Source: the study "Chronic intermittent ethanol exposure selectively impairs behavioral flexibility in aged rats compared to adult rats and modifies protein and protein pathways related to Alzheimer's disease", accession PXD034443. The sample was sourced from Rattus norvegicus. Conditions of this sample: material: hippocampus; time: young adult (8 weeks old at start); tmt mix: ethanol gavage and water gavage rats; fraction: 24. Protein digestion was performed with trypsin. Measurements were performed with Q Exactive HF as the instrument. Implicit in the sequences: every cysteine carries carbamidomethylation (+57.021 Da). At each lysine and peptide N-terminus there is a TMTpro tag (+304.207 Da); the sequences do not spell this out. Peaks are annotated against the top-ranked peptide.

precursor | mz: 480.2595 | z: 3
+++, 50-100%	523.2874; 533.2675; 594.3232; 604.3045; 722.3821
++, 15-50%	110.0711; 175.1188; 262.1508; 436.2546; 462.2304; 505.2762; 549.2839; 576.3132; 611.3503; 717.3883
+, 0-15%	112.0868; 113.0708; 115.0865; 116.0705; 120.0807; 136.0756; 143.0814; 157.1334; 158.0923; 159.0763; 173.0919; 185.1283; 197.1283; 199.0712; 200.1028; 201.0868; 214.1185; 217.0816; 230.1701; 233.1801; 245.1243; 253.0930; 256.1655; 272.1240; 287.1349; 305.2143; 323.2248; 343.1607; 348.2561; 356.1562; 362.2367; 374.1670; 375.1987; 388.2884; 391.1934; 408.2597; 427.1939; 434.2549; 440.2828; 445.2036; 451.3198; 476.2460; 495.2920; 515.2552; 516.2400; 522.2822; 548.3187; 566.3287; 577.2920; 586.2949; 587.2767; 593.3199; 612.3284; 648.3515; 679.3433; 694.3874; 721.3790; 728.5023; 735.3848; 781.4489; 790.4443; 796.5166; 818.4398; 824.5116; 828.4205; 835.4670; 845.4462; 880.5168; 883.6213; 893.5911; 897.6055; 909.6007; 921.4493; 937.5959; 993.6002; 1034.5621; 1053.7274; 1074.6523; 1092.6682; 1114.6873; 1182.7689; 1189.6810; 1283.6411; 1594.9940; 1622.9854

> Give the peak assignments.
y1 +R	175.1188
y2 +S	262.1508
y3 +E	391.1934
y4 +A	462.2304
y5 +A	533.2675
y6 +A	604.3045
y7 +L	717.3883
y8 +Q	845.4462
b1 +M	436.2546
b2 +S	523.2874
b3 +A	594.3232
b4 +Q	722.3821
b5 +L	835.4670
y1-NH3	158.0923
y2-NH3	245.1243
y3-NH3	374.1670
y4-NH3	445.2036
y5-H2O	515.2552
y5-NH3	516.2400
y6-H2O	586.2949
y6-NH3	587.2767
y8-NH3	828.4205
b2-H2O	505.2762
b3-H2O	576.3132
b5-NH3	818.4398
a1	408.2597
a2	495.2920
a3	566.3287
a4	694.3874
int AA-CO	115.0865
int AA	143.0814
int LA-CO	157.1334
int SA	159.0763
int AE-CO	173.0919
int LA	185.1283
int ES-H2O	199.0712
int AQ	200.1028
int AE	201.0868
int AAA	214.1185
int ES	217.0816
int LAA	256.1655
int AAE	272.1240
int SAQ	287.1349
int AAAE	343.1607
immonium R-NH3	112.0868
cleaved tag	305.2143

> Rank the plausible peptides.
MSAQLAAAESR
Confidence: very strong, 99%